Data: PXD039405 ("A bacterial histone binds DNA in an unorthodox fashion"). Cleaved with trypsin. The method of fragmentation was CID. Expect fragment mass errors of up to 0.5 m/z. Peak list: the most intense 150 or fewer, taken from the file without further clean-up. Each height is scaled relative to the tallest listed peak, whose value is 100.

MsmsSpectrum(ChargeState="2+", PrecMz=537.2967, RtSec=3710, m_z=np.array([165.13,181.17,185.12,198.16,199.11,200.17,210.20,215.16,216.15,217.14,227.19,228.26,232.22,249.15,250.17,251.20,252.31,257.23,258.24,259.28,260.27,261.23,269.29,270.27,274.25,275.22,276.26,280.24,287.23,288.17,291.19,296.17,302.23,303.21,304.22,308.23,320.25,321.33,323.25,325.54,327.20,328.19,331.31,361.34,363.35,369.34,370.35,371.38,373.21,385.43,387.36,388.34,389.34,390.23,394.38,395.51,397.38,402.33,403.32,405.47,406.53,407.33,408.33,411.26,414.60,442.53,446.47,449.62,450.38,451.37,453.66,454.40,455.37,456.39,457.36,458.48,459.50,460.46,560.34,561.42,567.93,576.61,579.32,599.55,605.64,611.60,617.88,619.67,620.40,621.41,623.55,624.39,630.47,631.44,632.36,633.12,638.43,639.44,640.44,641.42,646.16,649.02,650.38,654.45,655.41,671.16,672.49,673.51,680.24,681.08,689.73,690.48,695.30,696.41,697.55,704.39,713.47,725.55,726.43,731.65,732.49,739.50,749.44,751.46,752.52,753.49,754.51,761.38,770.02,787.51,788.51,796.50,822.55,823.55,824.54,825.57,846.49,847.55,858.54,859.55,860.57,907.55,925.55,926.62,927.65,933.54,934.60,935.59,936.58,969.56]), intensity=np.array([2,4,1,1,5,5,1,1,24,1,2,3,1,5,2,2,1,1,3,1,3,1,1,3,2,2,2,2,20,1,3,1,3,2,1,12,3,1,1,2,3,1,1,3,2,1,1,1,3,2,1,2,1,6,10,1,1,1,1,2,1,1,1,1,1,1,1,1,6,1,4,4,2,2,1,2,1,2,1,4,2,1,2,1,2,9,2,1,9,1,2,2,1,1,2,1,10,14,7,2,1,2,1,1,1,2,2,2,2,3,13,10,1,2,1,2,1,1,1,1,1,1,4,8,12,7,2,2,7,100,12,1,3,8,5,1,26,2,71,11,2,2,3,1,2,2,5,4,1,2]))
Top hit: SQAPESLTLK (99%)
Chemical formula: C46H80N12O17
Error: +2.2 ppm
Intensity explained: 43%
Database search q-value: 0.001
Protein match: PhoD-like phosphatase metallophosphatase domain-containing protein (B9G79_07295, A0A1Z3N7J7)
Residues: 27-36
Observed mass: 1072.579 Da
Order not fixed by the main ion series: S1-Q2, S6-L7, L9-K10
Peak assignments: 260.27: y2, 361.34: y3, 561.42: y5, 690.48: y6, 787.51: y7, 394.38: y7++, 858.54: y8, 216.15: b2, 287.23: b3, 672.49: y6-H2O, 969.56: y9-NH3, 199.11: b2-NH3, 270.27: b3-NH3, 788.51: y7 iso1, 859.55: y8 iso1